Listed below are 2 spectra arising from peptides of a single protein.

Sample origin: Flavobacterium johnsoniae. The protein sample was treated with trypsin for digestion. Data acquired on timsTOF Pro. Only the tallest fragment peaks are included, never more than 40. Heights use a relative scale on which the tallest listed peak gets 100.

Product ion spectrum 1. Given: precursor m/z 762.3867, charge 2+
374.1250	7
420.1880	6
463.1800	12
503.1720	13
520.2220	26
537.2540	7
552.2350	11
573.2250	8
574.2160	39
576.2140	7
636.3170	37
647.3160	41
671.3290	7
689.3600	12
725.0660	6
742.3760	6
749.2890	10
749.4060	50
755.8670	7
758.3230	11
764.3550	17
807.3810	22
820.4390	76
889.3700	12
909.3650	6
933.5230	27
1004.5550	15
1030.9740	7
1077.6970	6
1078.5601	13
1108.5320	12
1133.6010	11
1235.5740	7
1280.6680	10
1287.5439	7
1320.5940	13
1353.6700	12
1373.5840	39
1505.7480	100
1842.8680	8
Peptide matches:
1. QDFEALAIVSTDSK | firm, 99%
Fragment ions:
m/z 537.2540: y5
m/z 636.3170: y6 +V
m/z 749.4060: y7 +I
m/z 820.4390: y8 +A
m/z 933.5230: y9 +L
m/z 1004.5550: y10 +A
m/z 1133.6010: y11 +E
m/z 1280.6680: y12 +F
m/z 520.2220: y5-17
m/z 503.1720: b4-17
m/z 573.2250: b5-18
m/z 574.2160: b5-17
m/z 463.1800: int. DFEA

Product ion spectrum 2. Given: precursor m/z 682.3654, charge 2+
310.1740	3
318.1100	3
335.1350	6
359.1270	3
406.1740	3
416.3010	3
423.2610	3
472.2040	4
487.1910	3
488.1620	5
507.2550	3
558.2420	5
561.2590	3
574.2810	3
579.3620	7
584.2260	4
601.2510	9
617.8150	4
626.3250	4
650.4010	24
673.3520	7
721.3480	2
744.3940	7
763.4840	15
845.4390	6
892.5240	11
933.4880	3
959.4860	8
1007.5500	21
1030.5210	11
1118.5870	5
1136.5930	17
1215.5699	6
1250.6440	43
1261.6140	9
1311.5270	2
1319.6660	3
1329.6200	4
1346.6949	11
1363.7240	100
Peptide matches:
1. INEDEIAYLKR | firm, 99%
Fragment ions:
m/z 416.3010: y3 +LKR
m/z 579.3620: y4 +Y
m/z 650.4010: y5 +A
m/z 763.4840: y6 +I
m/z 892.5240: y7 +E
m/z 1007.5500: y8 +D
m/z 1136.5930: y9 +E
m/z 1250.6440: y10 +N
m/z 472.2040: b4
m/z 601.2510: b5 +E
m/z 1118.5870: y9-18
m/z 584.2260: b5-17
m/z 673.3520: prec-18(2+)
m/z 1363.7240: prec
m/z 488.1620: int. NEDE
Probably co-isolated: NGYANTASYLYK, 2+, precursor 682.83. Ions: y2 310.1740, b3 335.1350, b4 406.1740, y3 423.2610, y6 744.3940, y7 845.4390, y8 959.4860, y9 1030.5210

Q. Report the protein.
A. MutS domain V (SAMN05444388_12131, A0A1M5VZC1).

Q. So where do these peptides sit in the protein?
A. INEDEIAYLKR (85-95), QDFEALAIVSTDSK (172-185).

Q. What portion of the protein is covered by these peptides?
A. They cover 25 of 590 residues (4%).